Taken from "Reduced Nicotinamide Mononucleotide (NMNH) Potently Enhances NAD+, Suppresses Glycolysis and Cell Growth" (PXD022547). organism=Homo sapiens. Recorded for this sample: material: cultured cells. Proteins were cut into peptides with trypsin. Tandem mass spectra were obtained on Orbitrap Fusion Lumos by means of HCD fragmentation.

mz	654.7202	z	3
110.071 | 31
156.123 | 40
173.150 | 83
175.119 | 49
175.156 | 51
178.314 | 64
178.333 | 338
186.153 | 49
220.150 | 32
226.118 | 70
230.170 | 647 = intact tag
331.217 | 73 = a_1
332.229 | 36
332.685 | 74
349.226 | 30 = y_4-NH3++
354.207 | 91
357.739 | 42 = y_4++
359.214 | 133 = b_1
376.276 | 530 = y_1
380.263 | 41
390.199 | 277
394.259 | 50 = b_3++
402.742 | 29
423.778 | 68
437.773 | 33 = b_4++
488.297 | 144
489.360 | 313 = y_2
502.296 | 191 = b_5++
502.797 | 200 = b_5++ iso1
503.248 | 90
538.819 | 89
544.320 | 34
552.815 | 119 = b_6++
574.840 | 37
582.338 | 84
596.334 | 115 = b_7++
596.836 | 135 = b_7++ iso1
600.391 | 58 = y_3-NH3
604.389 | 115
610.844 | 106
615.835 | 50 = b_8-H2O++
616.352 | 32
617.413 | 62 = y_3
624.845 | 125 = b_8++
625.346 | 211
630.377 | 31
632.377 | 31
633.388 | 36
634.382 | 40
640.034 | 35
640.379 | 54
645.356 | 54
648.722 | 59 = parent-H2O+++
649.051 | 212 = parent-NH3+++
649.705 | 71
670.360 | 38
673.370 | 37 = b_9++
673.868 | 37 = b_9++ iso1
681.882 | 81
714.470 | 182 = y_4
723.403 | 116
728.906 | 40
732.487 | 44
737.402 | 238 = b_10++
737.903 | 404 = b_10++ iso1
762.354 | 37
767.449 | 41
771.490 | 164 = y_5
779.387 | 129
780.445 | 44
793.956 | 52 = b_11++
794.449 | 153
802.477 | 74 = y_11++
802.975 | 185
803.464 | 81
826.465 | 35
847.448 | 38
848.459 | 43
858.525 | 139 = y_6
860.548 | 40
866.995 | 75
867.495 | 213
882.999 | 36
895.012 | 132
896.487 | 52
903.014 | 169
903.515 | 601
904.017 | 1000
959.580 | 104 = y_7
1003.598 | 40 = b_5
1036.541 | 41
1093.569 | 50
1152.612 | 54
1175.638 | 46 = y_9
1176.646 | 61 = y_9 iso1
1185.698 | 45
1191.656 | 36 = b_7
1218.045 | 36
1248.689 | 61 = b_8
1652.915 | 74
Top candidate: (tmt)-EAK(tmt)SETSGPQIK(tmt)
Confidence in the match: 99%
Mods: a TMT 6/10/11-plex tag on the N-terminus, a TMT 6/10/11-plex tag on K3 and a TMT 6/10/11-plex tag on K12 | Precursor mass error: -0.7 ppm | Intensity explained: 43% | Cleavages seen: 10 of 11 | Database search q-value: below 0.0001 | Protein: Nuclear migration protein nudC (NUDC, Q9Y266) | Residues: 94-105 | Order not fixed by the main ion series: A2-K3